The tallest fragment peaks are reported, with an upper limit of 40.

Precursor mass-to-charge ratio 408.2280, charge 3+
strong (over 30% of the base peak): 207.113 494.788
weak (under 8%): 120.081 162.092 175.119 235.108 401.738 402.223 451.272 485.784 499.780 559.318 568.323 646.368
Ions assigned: 494.788: y8^2, 207.113: a2, 451.272: y7^2, 568.323: y9^2, 120.081: immonium F, 235.108: b2, 402.223: precursor-H2O^3, 559.318: y9-H2O^2, 646.368: y5, 485.784: y8-H2O^2, 401.738: y6^2, 175.119: y1
Ranking: {"SFSVRPNLFR": "high"}
Modifications: none
Molecular formula: C56H87N17O14
Monoisotopic mass: 1221.6618 Da
Precursor error: +0.3 ppm
Neutral mass: 1221.662 Da
Order not shown by the fragments: P6-F9

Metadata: The experiment used HCD for fragmentation. No biological sample was used; the peptides were synthesised.